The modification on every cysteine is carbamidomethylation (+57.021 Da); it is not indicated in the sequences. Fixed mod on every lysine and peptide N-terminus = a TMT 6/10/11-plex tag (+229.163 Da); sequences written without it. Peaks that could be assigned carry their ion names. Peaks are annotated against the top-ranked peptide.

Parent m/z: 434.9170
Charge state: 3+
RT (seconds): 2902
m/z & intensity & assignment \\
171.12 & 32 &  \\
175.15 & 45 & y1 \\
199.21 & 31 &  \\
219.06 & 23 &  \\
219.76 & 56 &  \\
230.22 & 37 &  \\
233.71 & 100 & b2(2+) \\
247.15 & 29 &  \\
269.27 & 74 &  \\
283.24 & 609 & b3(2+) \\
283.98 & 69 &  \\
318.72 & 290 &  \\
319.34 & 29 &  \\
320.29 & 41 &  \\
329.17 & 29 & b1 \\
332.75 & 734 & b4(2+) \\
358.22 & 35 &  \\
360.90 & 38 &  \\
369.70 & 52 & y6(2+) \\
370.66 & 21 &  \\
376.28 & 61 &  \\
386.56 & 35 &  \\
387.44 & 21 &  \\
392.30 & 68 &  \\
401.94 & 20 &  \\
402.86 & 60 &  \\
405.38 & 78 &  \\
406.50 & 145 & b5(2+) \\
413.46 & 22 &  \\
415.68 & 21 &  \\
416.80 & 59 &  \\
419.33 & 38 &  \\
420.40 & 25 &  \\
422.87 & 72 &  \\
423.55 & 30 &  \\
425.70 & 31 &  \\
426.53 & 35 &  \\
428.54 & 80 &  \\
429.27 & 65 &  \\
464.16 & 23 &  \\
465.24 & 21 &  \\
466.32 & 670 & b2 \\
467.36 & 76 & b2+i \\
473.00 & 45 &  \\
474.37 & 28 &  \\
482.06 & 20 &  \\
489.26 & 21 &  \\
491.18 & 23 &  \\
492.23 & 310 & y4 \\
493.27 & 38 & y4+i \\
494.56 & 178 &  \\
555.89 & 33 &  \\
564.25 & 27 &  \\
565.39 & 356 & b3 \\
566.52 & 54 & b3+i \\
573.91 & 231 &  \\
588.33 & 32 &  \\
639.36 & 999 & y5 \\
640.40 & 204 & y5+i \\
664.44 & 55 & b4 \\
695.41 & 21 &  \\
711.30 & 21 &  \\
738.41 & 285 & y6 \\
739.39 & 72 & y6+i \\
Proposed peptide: VHVVFSTER
Confidence: 0.99
Competing matches: none
Mods: only the fixed ones | Elemental formula: C56[13C]4H96N15[15N]O16 | Calculated mass: 1301.7295 Da | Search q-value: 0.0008 | Source protein: Retinoic acid receptor responder protein 1 (RARRES1, P49788) | Protein positions: 101-109 | Protein's organism: Homo sapiens | Neutral mass: 1301.729 Da

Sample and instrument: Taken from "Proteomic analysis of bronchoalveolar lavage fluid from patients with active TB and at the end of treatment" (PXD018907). This one is from Homo sapiens. Sample conditions: material: bronchoalveolar lavage fluid supernatant; mixed groups: active TB pretreatment and end of treatment in one TMT set; extract: albumin and IgG depleted, C18 StageTip fractionated peptides; fraction: fraction 6. enzyme=trypsin. Instrument = Orbitrap Fusion Lumos; fragmentation = CID. Fragment tolerance: 0.5 m/z.